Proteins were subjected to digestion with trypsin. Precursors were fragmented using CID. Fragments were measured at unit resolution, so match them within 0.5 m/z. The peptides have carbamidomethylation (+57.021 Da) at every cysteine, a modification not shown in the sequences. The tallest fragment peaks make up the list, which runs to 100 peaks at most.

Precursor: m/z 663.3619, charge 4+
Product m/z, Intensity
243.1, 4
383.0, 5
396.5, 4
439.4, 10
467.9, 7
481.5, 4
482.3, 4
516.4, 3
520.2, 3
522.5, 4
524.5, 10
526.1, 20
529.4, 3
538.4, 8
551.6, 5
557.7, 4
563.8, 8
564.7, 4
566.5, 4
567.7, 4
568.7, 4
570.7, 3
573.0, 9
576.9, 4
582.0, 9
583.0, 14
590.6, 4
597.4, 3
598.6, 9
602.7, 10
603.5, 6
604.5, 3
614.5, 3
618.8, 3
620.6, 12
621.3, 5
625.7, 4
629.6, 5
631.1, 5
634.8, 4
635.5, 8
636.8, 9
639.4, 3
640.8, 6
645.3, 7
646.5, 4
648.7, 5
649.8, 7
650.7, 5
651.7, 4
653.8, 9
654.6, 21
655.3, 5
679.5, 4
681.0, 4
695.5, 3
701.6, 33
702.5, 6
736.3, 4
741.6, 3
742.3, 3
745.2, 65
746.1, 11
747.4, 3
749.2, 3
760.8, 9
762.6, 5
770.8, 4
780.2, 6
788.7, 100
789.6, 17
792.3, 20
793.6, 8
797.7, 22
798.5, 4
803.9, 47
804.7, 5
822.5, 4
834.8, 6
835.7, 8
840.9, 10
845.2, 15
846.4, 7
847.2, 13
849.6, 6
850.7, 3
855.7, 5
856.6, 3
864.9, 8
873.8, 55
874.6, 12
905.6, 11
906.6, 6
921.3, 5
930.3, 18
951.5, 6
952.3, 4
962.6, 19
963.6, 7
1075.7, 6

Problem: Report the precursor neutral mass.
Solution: 2649.418 Da, calculated as (m/z − 1.00728) × 4.

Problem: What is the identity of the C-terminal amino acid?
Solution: Lysine, symbol K.

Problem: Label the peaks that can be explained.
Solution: y5 at 602.7; y13(2+) at 701.6; y14(2+) at 745.2; y15(2+) at 788.7; y15(3+) at 526.1; y16(2+) at 845.2; y17(2+) at 873.8; y17(3+) at 583.0; y18(2+) at 930.3; y22(3+) at 760.8; y23(3+) at 803.9; b2 at 243.1; b6 at 679.5; b7 at 792.3; b8 at 905.6; b9 at 962.6; b10 at 1075.7; b11(2+) at 582.0; b24(3+) at 835.7; y10(2+) or b11-H2O(2+) at 573.0; b8+i at 906.6; b9+i at 963.6

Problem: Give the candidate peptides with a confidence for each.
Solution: {"IEEGHLLIGLSSSGLHSNGFSLVRK": "secure, 99%"}

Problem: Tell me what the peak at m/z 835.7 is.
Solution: The annotation at m/z 835.7 is b24(3+), which stands for the first 24 residues (IEEGHLLIGLSSSGLHSNGFSLVR), charge 3+.